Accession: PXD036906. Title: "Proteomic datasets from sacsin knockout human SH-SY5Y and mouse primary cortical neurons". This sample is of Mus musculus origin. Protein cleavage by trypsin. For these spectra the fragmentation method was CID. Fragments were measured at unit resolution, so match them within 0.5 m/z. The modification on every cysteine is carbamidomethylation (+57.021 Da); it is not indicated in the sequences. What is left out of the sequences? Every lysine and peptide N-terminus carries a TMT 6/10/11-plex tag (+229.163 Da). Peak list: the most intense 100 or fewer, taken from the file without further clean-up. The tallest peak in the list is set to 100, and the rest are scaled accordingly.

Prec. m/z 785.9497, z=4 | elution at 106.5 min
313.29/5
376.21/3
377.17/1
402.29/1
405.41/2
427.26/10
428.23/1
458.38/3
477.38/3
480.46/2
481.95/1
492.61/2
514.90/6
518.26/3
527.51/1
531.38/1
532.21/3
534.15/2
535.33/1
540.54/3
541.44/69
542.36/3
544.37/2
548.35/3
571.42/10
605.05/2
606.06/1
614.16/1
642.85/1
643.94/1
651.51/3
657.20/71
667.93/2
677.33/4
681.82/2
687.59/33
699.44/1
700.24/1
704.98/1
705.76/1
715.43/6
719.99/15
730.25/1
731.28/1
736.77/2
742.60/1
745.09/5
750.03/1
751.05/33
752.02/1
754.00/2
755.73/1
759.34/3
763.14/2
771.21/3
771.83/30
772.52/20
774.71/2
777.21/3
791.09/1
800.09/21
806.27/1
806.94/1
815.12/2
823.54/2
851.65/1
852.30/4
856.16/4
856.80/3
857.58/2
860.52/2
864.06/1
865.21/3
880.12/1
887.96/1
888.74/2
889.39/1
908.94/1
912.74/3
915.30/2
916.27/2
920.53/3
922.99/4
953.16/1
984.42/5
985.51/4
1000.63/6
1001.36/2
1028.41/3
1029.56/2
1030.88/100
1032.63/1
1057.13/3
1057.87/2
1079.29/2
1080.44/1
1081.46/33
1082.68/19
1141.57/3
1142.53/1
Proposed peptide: QSVSVGGAILCQLCKPPPLEATK
Posterior probability: 0.99
Formula: C130[13C]12H241N32[15N]3O39S2
Error: -0.3 ppm
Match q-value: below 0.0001
Precursor neutral mass: 3139.770 Da
Ion assignments: 376.21 [y1+]; 427.26 [b2-H2O+]; 428.23 [b2-H2O+ isotope]; 477.38 [y2+]; 541.44 [y8++]; 544.37 [b3+]; 548.35 [y3+]; 571.42 [y11+++ or b10++]; 677.33 [y4+]; 715.43 [b12++]; 719.99 [y9++]; 771.83 [b13++]; 800.09 [y10++]; 915.30 [b8+]; 920.53 [y12++]; 984.42 [y7+]; 985.51 [y7+ isotope]; 1028.41 [b9+]; 1029.56 [b9+ isotope]; 1030.88 [b15++]; 1057.13 [y14++]; 1081.46 [y8+]; 1141.57 [b10+]; 1142.53 [b10+ isotope]